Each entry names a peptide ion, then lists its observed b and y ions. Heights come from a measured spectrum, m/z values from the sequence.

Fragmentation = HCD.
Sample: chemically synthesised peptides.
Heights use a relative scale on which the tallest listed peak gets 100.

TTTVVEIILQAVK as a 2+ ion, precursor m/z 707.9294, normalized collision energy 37
147.11	42	y1
203.10	60	b2
246.18	21	y2
304.15	25	b3
317.22	54	y3
403.22	27	b4
445.28	62	y4
502.29	6	b5
558.36	79	y5
631.33	6	b6
671.45	65	y6
784.53	60	y7
913.57	100	y8
1012.64	98	y9
1111.71	25	y10
1212.76	19	y11

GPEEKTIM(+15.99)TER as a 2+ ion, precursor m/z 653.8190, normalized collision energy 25
155.08	25	b2
175.12	27	y1
284.12	28	b3
304.16	8	y2
405.21	11	y3
413.17	50	b4
447.74	9	y7 2+
512.26	47	y8 2+
541.26	33	b5
552.24	25	y4
576.78	21	y9 2+
625.31	16	y10 2+
642.31	20	b6
665.33	30	y5
755.39	8	b7
766.38	100	y6
894.47	41	y7
902.43	8	b8
1023.51	33	y8
1132.52	17	b10
1152.56	14	y9

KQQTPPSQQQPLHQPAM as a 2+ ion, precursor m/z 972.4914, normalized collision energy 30
221.10	13	y2
257.16	9	b2
318.15	30	y3
385.22	17	b3
446.21	13	y4
486.27	40	b4
583.27	11	y5
729.86	19	y13 2+
749.89	45	b13 2+
767.40	4	b7
780.39	4	y14 2+
793.40	28	y7
813.92	100	b14 2+
844.41	2	y15 2+
862.45	4	b15 2+
895.46	6	b8
897.97	15	b16 2+
908.44	9	y16 2+
1023.52	9	b9
1151.58	17	b10
1361.72	15	b12
1458.72	34	y13
1498.78	4	b13

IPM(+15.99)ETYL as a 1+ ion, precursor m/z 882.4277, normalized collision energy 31
211.14	24	b2
295.17	12	y2
358.18	21	b3
487.22	44	b4
588.27	44	b5
751.33	32	b6
769.34	100	y6

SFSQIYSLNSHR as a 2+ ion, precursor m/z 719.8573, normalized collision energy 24
175.12	6	y1
235.11	21	b2
312.18	5	y2
322.14	6	b3
399.21	8	y3
450.20	24	b4
495.26	4	y8 2+
513.25	15	y4
559.29	11	y9 2+
563.28	21	b5
602.81	55	y10 2+
626.34	12	y5
676.34	5	y11 2+
713.37	47	y6
726.35	5	b6
813.38	2	b7
876.43	100	y7
926.46	1	b8
989.52	34	y8
1117.57	7	y9
1204.61	14	y10
1264.60	2	b11

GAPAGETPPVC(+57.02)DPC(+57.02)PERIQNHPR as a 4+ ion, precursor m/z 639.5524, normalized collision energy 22
129.07	2	b2
226.12	9	b3
297.16	11	b4
326.17	3	y5 2+
354.18	3	b5
468.57	45	y11 3+
483.22	11	b6
506.91	8	y12 3+
560.26	18	y13 3+
573.81	13	y9 2+
584.27	14	b7
625.63	3	y15 3+
653.83	6	y10 2+
657.98	100	y16 3+
691.66	46	y17 3+
702.35	75	y11 2+
734.68	2	y18 3+
753.68	25	y19 3+
759.87	27	y12 2+
777.36	9	y20 3+
809.71	26	y21 3+
839.88	55	y13 2+
877.44	3	b10
889.41	8	y14 2+
937.94	14	y15 2+
986.47	11	y16 2+

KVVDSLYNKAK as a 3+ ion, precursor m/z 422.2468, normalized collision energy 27
147.11	11	y1
218.15	7	y2
228.17	2	b2
230.65	2	y4 2+
312.18	22	y5 2+
327.24	4	b3
346.24	11	y3
368.72	2	y6 2+
412.24	16	y7 2+
442.27	16	b4
460.29	49	y4
469.75	7	y8 2+
519.28	33	y9 2+
529.30	42	b5
559.81	2	b10 2+
568.82	33	y10 2+
623.35	100	y5
642.38	33	b6
736.44	7	y6
805.45	4	b7
823.47	11	y7
938.49	20	y8

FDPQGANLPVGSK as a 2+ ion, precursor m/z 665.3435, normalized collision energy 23
263.10	2	b2
291.17	2	y3
487.29	5	y5
488.21	1	b4
534.30	100	y11 2+
545.24	1	b5
591.81	3	y12 2+
616.27	2	b6
714.41	2	y7
785.45	2	y8
842.47	8	y9
970.53	1	y10
1067.58	4	y11

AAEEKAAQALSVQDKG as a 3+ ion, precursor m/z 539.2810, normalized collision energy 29
143.08	41	b2
204.13	12	y2
272.12	6	b3
273.65	3	y5 2+
317.16	4	y6 2+
319.16	16	y3
336.17	2	b7 2+
373.71	7	y7 2+
400.20	22	b8 2+
401.17	4	b4
435.72	18	b9 2+
447.22	29	y4
492.26	2	b10 2+
529.26	7	b5
535.78	4	b11 2+
546.29	29	y5
600.30	9	b6
608.34	9	y12 2+
633.32	100	y6
671.34	13	b7
672.86	13	y13 2+
737.38	36	y14 2+
746.40	27	y7
772.90	16	y15 2+
799.39	19	b8
817.44	23	y8
870.43	37	b9
945.50	3	y9
983.52	3	b10
1016.54	4	y10
1070.55	2	b11
1087.57	5	y11

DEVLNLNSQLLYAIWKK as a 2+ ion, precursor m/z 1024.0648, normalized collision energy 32
147.11	5	y1
245.08	100	b2
275.21	16	y2
344.15	75	b3
457.23	15	b4
461.29	36	y3
571.27	9	b5
574.37	15	y4
645.41	17	y5
682.39	2	y11 2+
684.36	12	b6
738.93	1	y12 2+
795.95	4	y13 2+
798.40	1	b7
808.47	15	y6
852.50	3	y14 2+
885.43	2	b8
902.03	1	y15 2+
921.56	10	y7
1034.64	8	y8
1126.57	2	b10
1162.70	5	y9
1249.73	11	y10
1363.77	18	y11
1476.86	8	y12
1590.90	11	y13
1703.98	3	y14

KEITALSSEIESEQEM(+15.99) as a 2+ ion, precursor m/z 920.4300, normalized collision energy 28
166.05	100	y1
258.14	5	b2
295.10	68	y2
371.23	21	b3
423.15	49	y3
472.28	14	b4
543.31	29	b5
552.20	10	y4
601.32	4	b11 2+
639.23	26	y5
656.40	76	b6
709.36	5	b13 2+
743.43	29	b7
768.27	18	y6
773.39	6	b14 2+
830.46	16	b8
837.91	14	b15 2+
881.36	13	y7
959.50	51	b9
1072.59	53	b10
1184.46	6	y10
1201.63	35	b11
1288.66	13	b12
1417.71	19	b13
1545.76	7	b14